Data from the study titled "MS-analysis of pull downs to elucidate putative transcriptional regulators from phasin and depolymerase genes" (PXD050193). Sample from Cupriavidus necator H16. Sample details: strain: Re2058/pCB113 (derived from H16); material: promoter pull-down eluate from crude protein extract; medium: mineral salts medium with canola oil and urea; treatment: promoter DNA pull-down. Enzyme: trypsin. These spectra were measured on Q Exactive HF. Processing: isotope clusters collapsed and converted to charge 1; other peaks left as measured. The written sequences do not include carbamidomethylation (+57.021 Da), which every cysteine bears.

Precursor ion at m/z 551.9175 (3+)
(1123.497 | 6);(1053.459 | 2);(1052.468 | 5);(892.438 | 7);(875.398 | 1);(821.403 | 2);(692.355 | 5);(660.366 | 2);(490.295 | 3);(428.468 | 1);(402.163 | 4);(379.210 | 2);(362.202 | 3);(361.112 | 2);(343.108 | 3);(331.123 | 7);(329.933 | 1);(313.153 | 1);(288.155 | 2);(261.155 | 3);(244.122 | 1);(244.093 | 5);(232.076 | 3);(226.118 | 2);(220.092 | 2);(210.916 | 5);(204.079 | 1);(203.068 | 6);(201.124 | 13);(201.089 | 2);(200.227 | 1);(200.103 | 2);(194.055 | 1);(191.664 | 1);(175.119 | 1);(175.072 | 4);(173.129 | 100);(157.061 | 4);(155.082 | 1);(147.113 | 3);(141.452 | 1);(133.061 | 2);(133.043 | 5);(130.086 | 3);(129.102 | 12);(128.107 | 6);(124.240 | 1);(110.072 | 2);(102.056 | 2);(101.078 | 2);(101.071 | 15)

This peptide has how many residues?
15 residues in total.

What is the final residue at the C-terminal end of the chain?
K = lysine.

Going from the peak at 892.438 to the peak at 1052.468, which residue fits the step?
The separation is 160.030, consistent with cysteine (C) with carbamidomethylation at residue mass 160.031.

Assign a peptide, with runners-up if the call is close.
SLSDQACAESDKTNK
Estimated probability: 0.99

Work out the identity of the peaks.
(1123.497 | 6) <y10>;(1053.459 | 2) <?>;(1052.468 | 5) <y9>;(892.438 | 7) <y8>;(875.398 | 1) <y8-NH3>;(821.403 | 2) <y7>;(692.355 | 5) <y6>;(660.366 | 2) <?>;(490.295 | 3) <y4>;(428.468 | 1) <?>;(402.163 | 4) <int. SDQA>;(379.210 | 2) <?>;(362.202 | 3) <y3>;(361.112 | 2) <?>;(343.108 | 3) <?>;(331.123 | 7) <int. SDQ>;(329.933 | 1) <?>;(313.153 | 1) <?>;(288.155 | 2) <b3>;(261.155 | 3) <y2>;(244.122 | 1) <?>;(244.093 | 5) <int. DQ>;(232.076 | 3) <int. AC>;(226.118 | 2) <?>;(220.092 | 2) <?>;(210.916 | 5) <?>;(204.079 | 1) <int. AC-CO>;(203.068 | 6) <int. SD>;(201.124 | 13) <b2>;(201.089 | 2) <int. AE>;(200.227 | 1) <?>;(200.103 | 2) <int. QA>;(194.055 | 1) <?>;(191.664 | 1) <?>;(175.119 | 1) <?>;(175.072 | 4) <int. SD-CO>;(173.129 | 100) <a2>;(157.061 | 4) <?>;(155.082 | 1) <?>;(147.113 | 3) <y1>;(141.452 | 1) <?>;(133.061 | 2) <?>;(133.043 | 5) <immonium C(cam)>;(130.086 | 3) <y1-NH3>;(129.102 | 12) <y1-H2O>;(128.107 | 6) <?>;(124.240 | 1) <?>;(110.072 | 2) <?>;(102.056 | 2) <immonium E>;(101.078 | 2) <?>;(101.071 | 15) <immonium Q>

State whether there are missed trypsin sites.
Missed cleavages: 1; C-terminal to K12.

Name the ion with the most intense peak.
Peak at m/z 173.129, assigned a2: the first 2 residues (SL), charge 1+, minus CO.

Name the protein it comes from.
Zn-dependent protease with chaperone function (htpX1, Q0K9K3), residues 68 to 82 (other genes whose proteins hold it: 1).